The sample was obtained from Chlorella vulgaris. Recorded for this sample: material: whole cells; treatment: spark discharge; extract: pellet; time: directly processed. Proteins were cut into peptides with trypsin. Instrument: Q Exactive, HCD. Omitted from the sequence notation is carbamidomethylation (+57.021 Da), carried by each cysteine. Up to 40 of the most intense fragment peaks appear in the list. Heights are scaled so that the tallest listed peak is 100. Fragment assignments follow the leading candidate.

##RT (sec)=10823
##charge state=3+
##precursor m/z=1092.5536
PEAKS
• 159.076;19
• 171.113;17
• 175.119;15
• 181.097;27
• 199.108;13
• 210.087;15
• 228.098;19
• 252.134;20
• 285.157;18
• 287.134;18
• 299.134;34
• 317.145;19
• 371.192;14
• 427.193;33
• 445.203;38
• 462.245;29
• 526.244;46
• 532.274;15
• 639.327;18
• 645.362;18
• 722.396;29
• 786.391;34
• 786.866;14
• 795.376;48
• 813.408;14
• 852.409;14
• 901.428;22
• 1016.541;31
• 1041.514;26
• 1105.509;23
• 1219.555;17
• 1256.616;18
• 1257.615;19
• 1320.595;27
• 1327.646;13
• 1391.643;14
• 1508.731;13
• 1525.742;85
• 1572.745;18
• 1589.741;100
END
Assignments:
ion	m/z
y1	175.119
y4	526.244
y5	639.327
y6	786.391
y7	901.428
y9	1105.509
y10	1219.555
y11	1320.595
y12	1391.643
y14	1589.741
y14 2+	795.376
b2	159.076
b4	317.145
b5	445.203
b9	813.408
y4-CH4SO	462.245
y6-CH4SO	722.396
y9-CH4SO	1041.514
y12-CH4SO	1327.646
y14-CH4SO	1525.742
y14-NH3 2+	786.866
b3-H2O	228.098
b4-H2O	299.134
b5-H2O	427.193
GL internal	171.113
PT-H2O internal	181.097
PT internal	199.108
LNG internal	285.157
SAQ internal	287.134
PTAT internal	371.192
PASLY internal	532.274
PASLYL internal	645.362
Leading candidate: GTSAQPASLYLSLNGLLPTATNGFDFLGFM[Oxidation]R (prob. 0.90)
Molecular formula: C148H227N37O45S | Mass error: +1.7 ppm | Observed mass: 3274.639 Da | Order taken from the database: G1-T2, S3-A4, P6-L9, Y10-L17, P18-T19, G23-F24, G28-M30